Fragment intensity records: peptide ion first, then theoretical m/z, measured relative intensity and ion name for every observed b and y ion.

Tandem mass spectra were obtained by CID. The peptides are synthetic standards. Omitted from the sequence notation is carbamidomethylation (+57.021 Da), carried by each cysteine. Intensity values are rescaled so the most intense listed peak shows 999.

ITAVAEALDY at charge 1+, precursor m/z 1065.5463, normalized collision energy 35
884.472 -> 999 <b(9)>
769.445 -> 639 <b(8)>
656.361 -> 500 <b(7)>
585.324 -> 100 <b(6)>
681.309 -> 70 <y(6)>
610.272 -> 60 <y(5)>
456.282 -> 50 <b(5)>
780.377 -> 40 <y(7)>
385.245 -> 30 <b(4)>
851.415 -> 30 <y(8)>

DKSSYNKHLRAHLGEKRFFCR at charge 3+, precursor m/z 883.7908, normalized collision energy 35
845.460 -> 999 <y(13)++>
457.245 -> 80 <y(6)++>
710.867 -> 40 <y(11)++>
629.286 -> 30 <y(4)>
868.945 -> 30 <b(15)++>
775.913 -> 20 <b(13)++>
785.388 -> 20 <y(5)>
823.394 -> 20 <b(7)>
913.482 -> 20 <y(6)>
1238.127 -> 20 <b(20)++>
1736.883 -> 20 <b(15)>
675.348 -> 10 <y(10)++>
978.036 -> 10 <y(15)++>
1011.043 -> 10 <b(17)++>
1116.590 -> 10 <y(17)++>
1203.622 -> 10 <y(19)++>
1229.639 -> 10 <b(10)>

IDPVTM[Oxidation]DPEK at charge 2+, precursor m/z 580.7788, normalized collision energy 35
466.723 -> 999 <y(8)++>
932.439 -> 110 <y(8)>
736.318 -> 50 <y(6)>
524.237 -> 40 <y(9)++>
373.208 -> 30 <y(3)>
229.118 -> 20 <b(2)>
885.402 -> 20 <b(8)>
425.239 -> 10 <b(4)>
635.271 -> 10 <y(5)>
788.349 -> 10 <b(7)>

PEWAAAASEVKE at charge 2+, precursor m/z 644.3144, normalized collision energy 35
1061.526 -> 999 <y(10)>
626.293 -> 929 <b(6)>
804.410 -> 799 <y(8)>
1012.473 -> 619 <b(10)>
733.373 -> 569 <y(7)>
875.447 -> 509 <y(9)>
555.256 -> 370 <b(5)>
591.298 -> 370 <y(5)>
697.330 -> 360 <b(7)>
662.336 -> 340 <y(6)>
227.103 -> 290 <b(2)>
413.182 -> 280 <b(3)>
484.219 -> 270 <b(4)>
276.155 -> 250 <y(2)>
913.405 -> 230 <b(9)>
570.788 -> 220 <b(11)++>
375.224 -> 180 <y(3)>
504.266 -> 110 <y(4)>
1140.568 -> 110 <b(11)>
784.362 -> 100 <b(8)>
1190.569 -> 90 <y(11)>
531.267 -> 70 <y(10)++>
595.788 -> 30 <y(11)++>
367.190 -> 10 <y(7)++>
438.227 -> 10 <y(9)++>

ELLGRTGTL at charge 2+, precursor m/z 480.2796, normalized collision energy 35
604.341 -> 999 <y(6)>
359.216 -> 609 <y(7)++>
717.425 -> 410 <y(7)>
391.219 -> 280 <y(4)>
828.457 -> 190 <b(8)>
243.134 -> 180 <b(2)>
414.732 -> 160 <b(8)++>
356.218 -> 90 <b(3)>
547.320 -> 90 <y(5)>
233.150 -> 70 <y(2)>
290.171 -> 60 <y(3)>
569.341 -> 50 <b(5)>
670.388 -> 10 <b(6)>
727.410 -> 10 <b(7)>